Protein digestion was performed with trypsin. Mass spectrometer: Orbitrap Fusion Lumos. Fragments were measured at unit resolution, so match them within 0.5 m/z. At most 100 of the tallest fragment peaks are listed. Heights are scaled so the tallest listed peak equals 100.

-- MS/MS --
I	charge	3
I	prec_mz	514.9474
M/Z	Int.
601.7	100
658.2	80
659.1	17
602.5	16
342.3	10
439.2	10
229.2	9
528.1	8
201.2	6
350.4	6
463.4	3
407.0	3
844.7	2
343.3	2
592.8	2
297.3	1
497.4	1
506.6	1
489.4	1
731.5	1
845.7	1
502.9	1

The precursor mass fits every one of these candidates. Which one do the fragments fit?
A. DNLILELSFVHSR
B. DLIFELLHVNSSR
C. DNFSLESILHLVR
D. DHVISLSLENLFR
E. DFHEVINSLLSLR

Result: B, DLIFELLHVNSSR.

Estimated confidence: 0.99
Peak labels: a2 at 201.2 | b2 at 229.2 | b3 at 342.3 | y6²⁺ at 350.4 | y7²⁺ at 407.0 | y11³⁺ at 439.2 | y9²⁺ at 528.1 | y10²⁺ at 601.7 | y11²⁺ at 658.2 | b6 at 731.5 | b7 at 844.7 | b7 isotope at 845.7